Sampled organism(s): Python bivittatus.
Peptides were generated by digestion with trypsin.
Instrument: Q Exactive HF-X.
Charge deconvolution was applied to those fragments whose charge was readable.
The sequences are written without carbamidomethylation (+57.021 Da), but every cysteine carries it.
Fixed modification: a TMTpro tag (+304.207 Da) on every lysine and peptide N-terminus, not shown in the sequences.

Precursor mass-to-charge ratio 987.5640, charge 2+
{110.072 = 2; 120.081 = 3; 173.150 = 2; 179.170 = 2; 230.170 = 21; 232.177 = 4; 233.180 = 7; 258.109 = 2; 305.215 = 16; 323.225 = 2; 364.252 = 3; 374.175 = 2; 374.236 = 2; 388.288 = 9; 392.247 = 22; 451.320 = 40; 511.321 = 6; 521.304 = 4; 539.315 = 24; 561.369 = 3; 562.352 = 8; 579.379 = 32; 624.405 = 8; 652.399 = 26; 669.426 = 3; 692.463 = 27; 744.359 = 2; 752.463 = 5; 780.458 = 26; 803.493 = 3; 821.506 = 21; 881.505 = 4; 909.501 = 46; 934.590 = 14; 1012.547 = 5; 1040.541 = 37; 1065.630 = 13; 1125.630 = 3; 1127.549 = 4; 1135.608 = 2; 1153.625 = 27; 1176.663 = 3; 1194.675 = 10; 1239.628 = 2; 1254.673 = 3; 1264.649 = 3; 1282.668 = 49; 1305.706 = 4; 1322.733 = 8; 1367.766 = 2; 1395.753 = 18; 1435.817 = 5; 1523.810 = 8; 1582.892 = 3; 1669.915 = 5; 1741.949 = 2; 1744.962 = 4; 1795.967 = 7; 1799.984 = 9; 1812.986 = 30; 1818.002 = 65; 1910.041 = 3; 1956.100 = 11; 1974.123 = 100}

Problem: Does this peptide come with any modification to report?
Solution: No, nothing to report.

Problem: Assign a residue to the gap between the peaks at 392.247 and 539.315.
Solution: That is a gap of 147.068, so it matches phenylalanine (F) (residue mass 147.068).

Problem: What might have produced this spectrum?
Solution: SFLQEMLEIQK
Chance of being right: 0.99

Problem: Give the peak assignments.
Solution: immonium F (120.081), internal QE (258.109), tag ion (305.215), a1 (364.252), internal EML (374.175), b1 (392.247), y1 (451.320), a2 (511.321), b2-H2O (521.304), b2 (539.315), y2-H2O (561.369), y2-NH3 (562.352), y2 (579.379), a3 (624.405), b3 (652.399), y3 (692.463), a4 (752.463), b4 (780.458), y4-H2O (803.493), y4 (821.506), a5 (881.505), b5 (909.501), y5 (934.590), a6 (1012.547), b6 (1040.541), y6 (1065.630), a7 (1125.630), b7-H2O (1135.608), b7 (1153.625), y7-H2O (1176.663), y7 (1194.675), a8 (1254.673), b8-H2O (1264.649), b8 (1282.668), y8-NH3 (1305.706), y8 (1322.733), a9 (1367.766), b9 (1395.753), y9 (1435.817), b10 (1523.810), y10 (1582.892), prec (1974.123)

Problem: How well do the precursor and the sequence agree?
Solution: Since the calculated m/z is 987.5649, the error works out to -0.9 ppm.